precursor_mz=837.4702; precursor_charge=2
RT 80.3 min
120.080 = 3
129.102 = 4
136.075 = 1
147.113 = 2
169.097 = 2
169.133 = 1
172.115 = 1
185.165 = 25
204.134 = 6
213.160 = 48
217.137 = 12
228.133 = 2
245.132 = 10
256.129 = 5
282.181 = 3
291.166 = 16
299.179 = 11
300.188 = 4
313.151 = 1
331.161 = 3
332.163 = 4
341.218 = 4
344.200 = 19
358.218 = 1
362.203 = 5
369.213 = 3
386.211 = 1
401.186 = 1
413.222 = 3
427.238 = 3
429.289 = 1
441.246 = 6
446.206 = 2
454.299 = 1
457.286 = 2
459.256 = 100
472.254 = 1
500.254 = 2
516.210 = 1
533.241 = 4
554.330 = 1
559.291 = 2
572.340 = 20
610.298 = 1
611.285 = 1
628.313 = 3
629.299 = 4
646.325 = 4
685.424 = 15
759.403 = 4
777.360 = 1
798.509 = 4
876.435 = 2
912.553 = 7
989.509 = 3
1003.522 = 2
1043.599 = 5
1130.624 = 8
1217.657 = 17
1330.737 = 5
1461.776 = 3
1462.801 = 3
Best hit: VLMLSSMNILLPASGK (prob. 0.99)
Modifications: none | Mass error: +0.2 ppm | Backbone bonds with an ion: 14 of 15 | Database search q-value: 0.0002 | Protein's organism: Helicobacter pylori | Neutral mass: 1672.926 Da | Stretches of unproven order: V1-L2
What each peak is: 129.102: y1-H2O; 147.113: y1; 169.097: int PA; 185.165: a2; 204.134: y2; 213.160: b2; 217.137: int LM-CO; 228.133: int NI; 245.132: int LM; 256.129: int PAS; 282.181: int LPA; 291.166: y3; 313.151: int PASG; 332.163: int MLS; 341.218: int NIL; 344.200: b3; 358.218: int LML; 362.203: y4; 369.213: int LPAS; 429.289: a4; 441.246: y5-H2O; 446.206: int SMNI; 454.299: int NILL; 457.286: b4; 459.256: y5; 472.254: int MNIL; 554.330: y6-H2O; 572.340: y6; 685.424: y7; 798.509: y8; 876.435: b8; 912.553: y9; 989.509: b9; 1043.599: y10; 1130.624: y11; 1217.657: y12; 1330.737: y13; 1461.776: y14; 1462.801: y14 M+1

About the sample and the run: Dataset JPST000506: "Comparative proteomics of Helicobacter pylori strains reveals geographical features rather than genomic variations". Sample details: organism: Helicobacter pylori. Proteins were subjected to digestion with trypsin.